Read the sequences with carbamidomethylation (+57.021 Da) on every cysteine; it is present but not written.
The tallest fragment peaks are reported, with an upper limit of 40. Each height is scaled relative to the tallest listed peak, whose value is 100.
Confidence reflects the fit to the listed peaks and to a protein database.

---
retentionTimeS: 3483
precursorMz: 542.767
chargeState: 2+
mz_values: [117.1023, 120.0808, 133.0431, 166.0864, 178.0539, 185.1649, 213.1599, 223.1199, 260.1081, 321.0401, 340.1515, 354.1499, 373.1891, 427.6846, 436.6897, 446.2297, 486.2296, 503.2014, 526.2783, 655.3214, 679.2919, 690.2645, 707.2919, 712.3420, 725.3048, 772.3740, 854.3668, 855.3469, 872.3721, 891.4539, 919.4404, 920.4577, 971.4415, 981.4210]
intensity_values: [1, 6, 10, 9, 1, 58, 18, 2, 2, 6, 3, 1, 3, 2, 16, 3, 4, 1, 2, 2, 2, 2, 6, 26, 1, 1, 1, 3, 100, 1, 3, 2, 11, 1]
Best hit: LVCGERGFF
Match confidence: 99%
Other possibilities: n/a
Formula: C49H73N13O13S
Calculated monoisotopic mass: 1083.5172 Da
Matched intensity: 89%
Bonds covered: 7 of 8
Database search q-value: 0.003
Precursor neutral mass: 1083.519 Da
Residues whose order the peaks leave open: R6-G7
Explained peaks:
m/z 120.0808: F immonium
m/z 133.0431: C(cam) immonium
m/z 166.0864: y1
m/z 185.1649: a2
m/z 213.1599: b2
m/z 260.1081: internal-VC
m/z 373.1891: b3
m/z 427.6846: y7-H2O++
m/z 436.6897: y7++
m/z 503.2014: internal-CGER
m/z 526.2783: y4
m/z 655.3214: y5
m/z 712.3420: y6
m/z 772.3740: b7
m/z 854.3668: y7-H2O
m/z 855.3469: y7-NH3
m/z 872.3721: y7
m/z 891.4539: a8
m/z 919.4404: b8
m/z 971.4415: y8

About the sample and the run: This one is from Homo sapiens. No enzymatic digestion preceded the measurement of these peptides. Instrument = Orbitrap Exploris 480.